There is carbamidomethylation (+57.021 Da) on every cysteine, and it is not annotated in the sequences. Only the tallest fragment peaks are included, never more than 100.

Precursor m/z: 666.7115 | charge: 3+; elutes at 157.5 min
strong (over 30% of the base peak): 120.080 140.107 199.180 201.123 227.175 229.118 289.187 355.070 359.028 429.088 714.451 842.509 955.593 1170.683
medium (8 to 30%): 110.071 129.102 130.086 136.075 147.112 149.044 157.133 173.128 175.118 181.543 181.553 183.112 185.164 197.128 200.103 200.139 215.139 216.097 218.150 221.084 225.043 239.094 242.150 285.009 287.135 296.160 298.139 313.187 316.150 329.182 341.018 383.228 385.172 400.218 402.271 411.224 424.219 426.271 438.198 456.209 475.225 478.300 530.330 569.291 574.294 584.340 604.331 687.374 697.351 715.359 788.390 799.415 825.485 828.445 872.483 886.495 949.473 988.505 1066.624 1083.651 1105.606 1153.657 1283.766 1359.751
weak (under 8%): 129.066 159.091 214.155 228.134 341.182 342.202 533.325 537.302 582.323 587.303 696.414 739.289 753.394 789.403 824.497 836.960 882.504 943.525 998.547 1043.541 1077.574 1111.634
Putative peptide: IDSLSAQLSQLQK(prop)QLAAK (probable, 90%)
Calculated mass: 1997.1157 Da
Precursor mass error: -1.5 ppm
Matched intensity: 44%
Backbone bonds with an ion: 14 of 17
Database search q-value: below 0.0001
Protein: Prelamin-A/C (LMNA, P02545)
Protein positions: 299-316
Taxon: Homo sapiens
Precursor neutral mass: 1997.113 Da
Peak assignments:
129.102: y1-H2O
130.086: y1-NH3
147.112: y1
200.139: y2-H2O
201.123: a2
218.150: y2
229.118: b2
287.135: SAQ internal
289.187: y3
298.139: b3-H2O
313.187: AQL internal
316.150: b3
329.182: QLS internal
400.218: LSAQ internal
402.271: y4
411.224: b4-H2O
426.271: LQK(prop) internal
478.300: y8 2+
530.330: y5
569.291: b6-H2O
587.303: b6
697.351: b7-H2O
714.451: y6
715.359: b7
825.485: y7-NH3
828.445: b8
842.509: y7
955.593: y8
1043.541: b10
1066.624: y9-NH3
1083.651: y9
1153.657: y10-NH3
1170.683: y10
1283.766: y11

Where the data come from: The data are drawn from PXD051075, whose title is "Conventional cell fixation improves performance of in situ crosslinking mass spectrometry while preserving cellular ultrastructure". Organisms in this study: Escherichia coli and Homo sapiens. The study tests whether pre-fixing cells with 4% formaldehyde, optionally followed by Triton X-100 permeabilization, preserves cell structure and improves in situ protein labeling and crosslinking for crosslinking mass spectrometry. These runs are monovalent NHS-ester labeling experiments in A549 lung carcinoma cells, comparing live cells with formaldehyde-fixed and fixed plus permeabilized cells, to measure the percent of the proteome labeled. Experimental condition: strain: A549; material: cells; treatment: 4% formaldehyde fixation; dose: 1 mM labeling reagent; time: 30 min labeling; medium: Ham's F-12K with 10% FBS. The digest was prepared with trypsin. Instrument and fragmentation method: Orbitrap Eclipse, HCD.